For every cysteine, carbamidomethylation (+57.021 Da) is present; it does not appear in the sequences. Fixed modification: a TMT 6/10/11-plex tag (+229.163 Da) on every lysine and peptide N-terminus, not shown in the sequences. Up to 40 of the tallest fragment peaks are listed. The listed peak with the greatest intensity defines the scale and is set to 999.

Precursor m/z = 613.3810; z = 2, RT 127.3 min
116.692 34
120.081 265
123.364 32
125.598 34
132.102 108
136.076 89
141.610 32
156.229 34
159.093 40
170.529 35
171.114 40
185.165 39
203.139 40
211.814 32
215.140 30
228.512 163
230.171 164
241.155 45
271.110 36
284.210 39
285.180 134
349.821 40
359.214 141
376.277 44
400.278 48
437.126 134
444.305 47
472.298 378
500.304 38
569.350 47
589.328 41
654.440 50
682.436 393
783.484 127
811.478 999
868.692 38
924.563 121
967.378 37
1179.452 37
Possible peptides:
- ELPIEIVAL: high
Chemical formula: C55[13C]4H101N10[15N]O16; Theoretical neutral mass: 1224.7532 Da; Error: -4.7 ppm; Intensity explained: 63%; Bonds covered: 8 of 8; Protein's organism: Saccharomyces cerevisiae; Observed mass: 1224.747 Da; Cleavage: one end was not made by the enzyme
Peaks accounted for: y1 132.102 | int(VA) 171.114 | y2 203.139 | intact tag 230.171 | b1 359.214 | a2 444.305 | b2 472.298 | b3 569.350 | a4 654.440 | b4 682.436 | a5 783.484 | b5 811.478 | b6 924.563

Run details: Sample from Saccharomyces cerevisiae. Conditions of this sample: strain: BY4743 (diploid); material: isolated nuclei. The proteins underwent trypsin digestion. The mass spectrometer used for acquisition was Q Exactive.